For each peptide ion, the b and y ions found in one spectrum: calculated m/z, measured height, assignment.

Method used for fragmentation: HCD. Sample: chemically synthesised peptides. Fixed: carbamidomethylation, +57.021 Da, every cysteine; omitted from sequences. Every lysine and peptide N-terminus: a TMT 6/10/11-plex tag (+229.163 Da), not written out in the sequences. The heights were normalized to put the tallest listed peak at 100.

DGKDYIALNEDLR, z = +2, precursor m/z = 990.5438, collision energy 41
> 1221.688|4.0 b7
> 1150.651|4.0 b6
> 1106.584|16.0 y9
> 1037.567|8.0 b5
> 874.503|17.0 b4
> 846.946|3.0 b11 2+
> 818.449|6.0 y12 2+
> 759.477|4.0 b3
> 667.890|3.0 b8 2+
> 611.348|11.0 b7 2+
> 575.829|8.0 b6 2+
> 403.230|8.0 y3
> 345.197|12.0 b1
> 288.203|100.0 y2
> 175.119|30.0 y1

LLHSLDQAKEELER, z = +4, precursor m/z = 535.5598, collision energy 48
> 908.540|1.0 b6
> 773.917|2.0 y11 2+
> 730.401|2.0 y10 2+
> 680.429|2.0 b4
> 675.331|3.0 y5
> 673.859|5.0 y9 2+
> 616.346|8.0 y8 2+
> 593.397|6.0 b3
> 552.317|5.0 y7 2+
> 546.288|6.0 y4
> 516.798|2.0 y6 2+
> 456.338|100.0 b2
> 454.774|5.0 b6 2+
> 417.246|10.0 y3
> 343.254|86.0 b1
> 340.718|16.0 b4 2+
> 304.162|3.0 y2
> 297.202|25.0 b3 2+
> 175.119|31.0 y1

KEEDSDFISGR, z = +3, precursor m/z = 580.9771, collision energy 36
> 1309.668|1.0 b7
> 1162.599|1.0 b6
> 1154.496|4.0 y10
> 1025.453|4.0 y9
> 896.411|5.0 y8
> 783.906|12.0 b10 2+
> 781.384|22.0 y7
> 755.396|5.0 b9 2+
> 711.879|11.0 b8 2+
> 694.352|3.0 y6
> 655.337|41.0 b7 2+
> 581.803|100.0 b6 2+
> 579.325|37.0 y5
> 524.290|3.0 b5 2+
> 480.774|40.0 b4 2+
> 432.257|5.0 y4
> 423.260|8.0 b3 2+
> 358.739|8.0 b2 2+
> 319.172|4.0 y3
> 294.218|3.0 b1 2+
> 232.140|2.0 y2
> 175.119|11.0 y1

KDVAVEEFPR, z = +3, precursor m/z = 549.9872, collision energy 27
> 1061.526|2.0 y9
> 946.499|15.0 y8
> 847.431|8.0 y7
> 776.394|5.0 y6
> 737.421|2.0 b9 2+
> 688.895|14.0 b8 2+
> 677.325|6.0 y5
> 615.361|59.0 b7 2+
> 550.839|63.0 b6 2+
> 548.283|14.0 y4
> 486.318|17.0 b5 2+
> 436.784|19.0 b4 2+
> 419.240|27.0 y3
> 401.265|20.0 b3 2+
> 351.731|100.0 b2 2+
> 294.218|5.0 b1 2+
> 272.172|8.0 y2
> 175.119|11.0 y1

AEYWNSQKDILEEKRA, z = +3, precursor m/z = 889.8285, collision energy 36
> 1580.811|14.0 b9
> 1211.665|23.0 b14 2+
> 1202.694|22.0 y8
> 1184.139|22.0 y15 2+
> 1119.618|30.0 y14 2+
> 1108.526|9.0 b7
> 1087.667|57.0 y7
> 1038.086|26.0 y13 2+
> 1033.036|13.0 b13 2+
> 980.468|10.0 b6
> 974.583|20.0 y6
> 968.514|21.0 b12 2+
> 945.046|24.0 y12 2+
> 903.993|13.0 b11 2+
> 893.435|25.0 b5
> 888.025|23.0 y11 2+
> 861.499|14.0 y5
> 847.451|19.0 b10 2+
> 790.909|95.0 b9 2+
> 780.480|7.0 y9 2+
> 779.393|27.0 b4
> 733.396|12.0 b8 2+
> 732.457|28.0 y4
> 603.414|63.0 y3
> 601.851|7.0 y8 2+
> 593.313|48.0 b3
> 544.337|100.0 y7 2+
> 487.795|5.0 y6 2+
> 431.253|17.0 y5 2+
> 430.250|87.0 b2
> 366.732|15.0 y4 2+
> 302.211|40.0 y3 2+
> 301.207|51.0 b1
> 246.156|14.0 y2

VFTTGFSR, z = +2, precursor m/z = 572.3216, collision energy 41
> 882.492|16.0 b6
> 815.405|63.0 y7
> 735.424|90.0 b5
> 678.402|28.0 b4
> 668.336|25.0 y6
> 577.355|38.0 b3
> 567.289|20.0 y5
> 476.307|49.0 b2
> 466.241|19.0 y4
> 409.219|7.0 y3
> 329.239|89.0 b1
> 262.151|15.0 y2
> 175.119|100.0 y1

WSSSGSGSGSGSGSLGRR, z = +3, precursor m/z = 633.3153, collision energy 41
> 1022.474|14.0 b9
> 965.453|10.0 b8
> 933.486|11.0 y10
> 878.421|33.0 b7
> 862.414|24.0 b17 2+
> 821.399|28.0 b6
> 789.433|11.0 y8
> 741.848|37.0 y17 2+
> 734.367|55.0 b5
> 677.346|37.0 b4
> 645.379|8.0 y6
> 611.300|12.0 y14 2+
> 590.314|34.0 b3
> 539.273|9.0 y12 2+
> 503.282|37.0 b2
> 467.247|19.0 y10 2+
> 438.736|12.0 y9 2+
> 416.250|30.0 b1
> 395.220|11.0 y8 2+
> 323.193|11.0 y6 2+
> 175.119|100.0 y1

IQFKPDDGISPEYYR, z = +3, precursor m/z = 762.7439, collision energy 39
> 1311.585|34.0 y11
> 1214.532|5.0 y10
> 1099.505|39.0 y9
> 1056.556|8.0 b14 2+
> 984.479|100.0 y8
> 975.639|4.0 b4
> 975.025|3.0 b13 2+
> 972.489|8.0 y14 2+
> 927.457|3.0 y7
> 908.459|9.0 y13 2+
> 893.493|16.0 b12 2+
> 834.925|8.0 y12 2+
> 828.972|2.0 b11 2+
> 814.373|22.0 y6
> 780.445|24.0 b10 2+
> 736.929|21.0 b9 2+
> 727.341|30.0 y5
> 680.387|36.0 b8 2+
> 651.877|85.0 b7 2+
> 630.288|3.0 y4
> 618.381|27.0 b3
> 594.363|75.0 b6 2+
> 536.850|2.0 b5 2+
> 501.246|60.0 y3
> 488.323|69.0 b4 2+
> 471.313|73.0 b2
> 364.174|3.0 y5 2+
> 343.254|82.0 b1
> 338.182|13.0 y2
> 175.119|98.0 y1

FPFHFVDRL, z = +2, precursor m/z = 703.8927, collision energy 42
> 1119.583|11.0 b7
> 1030.547|50.0 y8
> 933.494|8.0 y7
> 905.487|6.0 b5
> 786.426|14.0 y6
> 758.419|22.0 b4
> 649.367|21.0 y5
> 621.360|100.0 b3
> 560.295|5.0 b7 2+
> 502.298|14.0 y4
> 474.291|13.0 b2
> 453.247|15.0 b5 2+
> 403.230|7.0 y3
> 393.716|11.0 y6 2+
> 379.713|49.0 b4 2+
> 377.239|94.0 b1
> 288.203|91.0 y2

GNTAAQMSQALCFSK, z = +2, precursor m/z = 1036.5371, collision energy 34
> 1570.792|10.0 y12
> 1302.667|19.0 b11
> 1300.659|15.0 y9
> 1189.583|25.0 b10
> 1169.619|34.0 y8
> 1118.546|27.0 b9
> 1082.587|12.0 y7
> 990.488|20.0 b8
> 954.528|39.0 y6
> 903.456|46.0 b7
> 883.491|33.0 y5
> 772.415|95.0 b6
> 770.407|81.0 y4
> 644.357|67.0 b5
> 610.376|57.0 y3
> 573.319|88.0 b4
> 502.282|53.0 b3
> 463.308|67.0 y2
> 401.235|40.0 b2
> 376.276|100.0 y1
> 287.192|20.0 b1